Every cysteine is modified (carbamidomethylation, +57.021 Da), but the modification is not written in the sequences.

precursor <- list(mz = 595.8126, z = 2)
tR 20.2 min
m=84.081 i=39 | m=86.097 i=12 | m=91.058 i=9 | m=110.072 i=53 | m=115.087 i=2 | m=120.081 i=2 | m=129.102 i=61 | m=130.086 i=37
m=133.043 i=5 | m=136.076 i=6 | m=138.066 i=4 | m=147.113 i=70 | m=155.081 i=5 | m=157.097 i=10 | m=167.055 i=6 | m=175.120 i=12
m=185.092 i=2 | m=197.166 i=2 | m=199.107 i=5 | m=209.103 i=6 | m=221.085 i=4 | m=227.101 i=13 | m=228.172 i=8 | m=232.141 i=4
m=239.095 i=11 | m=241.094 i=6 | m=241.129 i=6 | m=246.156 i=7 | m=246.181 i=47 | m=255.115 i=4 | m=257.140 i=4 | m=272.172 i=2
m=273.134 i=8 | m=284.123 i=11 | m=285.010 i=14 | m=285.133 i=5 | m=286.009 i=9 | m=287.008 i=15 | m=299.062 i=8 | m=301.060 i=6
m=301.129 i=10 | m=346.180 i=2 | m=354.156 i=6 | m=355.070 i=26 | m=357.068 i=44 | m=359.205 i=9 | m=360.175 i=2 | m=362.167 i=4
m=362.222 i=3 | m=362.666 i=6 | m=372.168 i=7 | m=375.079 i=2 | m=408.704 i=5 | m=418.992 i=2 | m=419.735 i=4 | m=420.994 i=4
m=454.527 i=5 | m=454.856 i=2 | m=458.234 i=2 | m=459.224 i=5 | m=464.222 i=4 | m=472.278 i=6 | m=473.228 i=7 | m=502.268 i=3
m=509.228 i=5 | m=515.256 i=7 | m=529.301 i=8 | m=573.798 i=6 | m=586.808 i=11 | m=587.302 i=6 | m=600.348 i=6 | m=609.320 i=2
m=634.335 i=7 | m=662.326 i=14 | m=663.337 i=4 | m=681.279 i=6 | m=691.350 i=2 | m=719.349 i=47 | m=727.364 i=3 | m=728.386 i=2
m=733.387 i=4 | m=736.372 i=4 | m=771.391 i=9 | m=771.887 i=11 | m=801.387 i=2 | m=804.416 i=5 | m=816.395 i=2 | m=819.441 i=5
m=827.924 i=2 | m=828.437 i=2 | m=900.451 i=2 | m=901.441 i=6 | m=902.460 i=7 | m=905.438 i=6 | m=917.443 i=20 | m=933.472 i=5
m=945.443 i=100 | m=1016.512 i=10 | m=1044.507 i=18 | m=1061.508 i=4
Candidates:
1) TREAGFGPEVK	99%
PTMs: none
Mass error: +1.3 ppm
Intensity explained: 55%
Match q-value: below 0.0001
Source protein: Glutamyl-tRNA(Gln) amidotransferase subunit A (gatA, Q0RDI2)
Organism: Frankia alni
Observed mass: 1189.611 Da
Order not shown by the fragments: T1-R2
Ions assigned:
ion	m/z
y1	147.113
y2	246.181
y4	472.278
y5	529.301
y7	733.387
y8	804.416
y9	933.472
b4	458.234
b5	515.256
b6	662.326
b7	719.349
b7^2	360.175
b8	816.395
b8^2	408.704
b9	945.443
b9^2	473.228
b10	1044.507
y1-H2O	129.102
y1-NH3	130.086
y2-H2O	228.172
b2-NH3	241.129
b9-H2O^2	464.222
a3	359.205
a6	634.335
a7	691.350
a9	917.443
a10	1016.512
precursor-H2O^2	586.808
precursor-NH3^2	587.302
internal GPE	284.123
immonium K-NH3	84.081
immonium F	120.081

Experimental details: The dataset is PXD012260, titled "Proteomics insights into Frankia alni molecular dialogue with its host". This one is from Frankia alni ACN14a. Sample details: strain: ACN14a. enzyme=trypsin. The data come from Q Exactive.